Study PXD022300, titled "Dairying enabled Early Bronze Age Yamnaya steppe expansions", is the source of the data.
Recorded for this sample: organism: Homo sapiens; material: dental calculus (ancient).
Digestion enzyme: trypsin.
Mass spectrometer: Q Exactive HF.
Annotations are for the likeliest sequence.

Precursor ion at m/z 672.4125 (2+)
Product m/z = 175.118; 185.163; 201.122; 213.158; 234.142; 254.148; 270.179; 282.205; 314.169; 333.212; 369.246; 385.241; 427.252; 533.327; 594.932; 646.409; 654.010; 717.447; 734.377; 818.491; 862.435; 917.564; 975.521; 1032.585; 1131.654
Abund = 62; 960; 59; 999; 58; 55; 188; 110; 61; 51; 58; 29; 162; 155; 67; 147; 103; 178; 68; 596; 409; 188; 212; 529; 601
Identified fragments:
y2 +SK 234.142
y3 +V 333.212
y5 +SL 533.327
y6 +L 646.409
y7 +A 717.447
y8 +T 818.491
y9 +V 917.564
y10 +D 1032.585
y11 +V 1131.654
b2 +VL 213.158
b4 +VD 427.252
a2 185.163
internal-VT 201.122
internal-VDV 314.169
internal-VTAL 385.241
Potential peptides:
  VLVDVTALSLVSK, near certain
Mods: none
Theoretical neutral mass: 1342.8072 Da
Mass error: +2.4 ppm